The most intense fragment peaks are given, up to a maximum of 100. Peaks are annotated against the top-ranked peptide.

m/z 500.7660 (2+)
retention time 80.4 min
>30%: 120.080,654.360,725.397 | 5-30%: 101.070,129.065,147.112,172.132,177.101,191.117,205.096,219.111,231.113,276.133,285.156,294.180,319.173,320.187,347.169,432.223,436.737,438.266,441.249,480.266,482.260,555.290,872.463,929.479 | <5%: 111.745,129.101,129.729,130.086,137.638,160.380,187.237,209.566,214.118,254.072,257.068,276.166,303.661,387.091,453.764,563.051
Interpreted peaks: 120.080: immonium F | 725.397: y6 | 654.360: y5 | 276.133: b3 | 555.290: y4 | 872.463: y7 | 177.101: int(GF-CO) | 294.180: y2 | 441.249: y3 | 191.117: int(FA-CO) | 929.479: y8 | 219.111: int(FA) | 129.065: b2 | 285.156: int(AVN) | 147.112: y1 | 432.223: int(FAVN) | 205.096: int(GF) | 347.169: b4 | 319.173: y5-NH3(2+) | 101.070: a2 | 436.737: y7(2+) | 214.118: int(VN) | 129.101: y1-H2O | 130.086: y1-NH3
First choice: AGFAVNFFK 99%
Precursor mass error: -0.4 ppm
Explained intensity: 84%
Backbone bonds with an ion: 8 of 8
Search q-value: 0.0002
Protein match: Bone morphogenetic protein 1 (BMP1, P13497)
Species: Homo sapiens

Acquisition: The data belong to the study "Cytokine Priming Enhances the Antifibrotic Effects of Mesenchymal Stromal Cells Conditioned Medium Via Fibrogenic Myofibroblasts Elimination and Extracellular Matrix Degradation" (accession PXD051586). The sample was prepared from Homo sapiens. Conditioned medium concentrated on 3 kDa filters, protein quantified by Bradford, trypsin digestion; label-free LC-MS/MS on Ultimate 3000 HPLC with Orbitrap Fusion; Mascot search against human SwissProt. Sample details: strain: adipose-derived mesenchymal stromal cells; material: conditioned medium; treatment: none (resting); extract: proteins retained on 3 kDa filter. Protein cleavage by trypsin. Spectrometer: Orbitrap Fusion.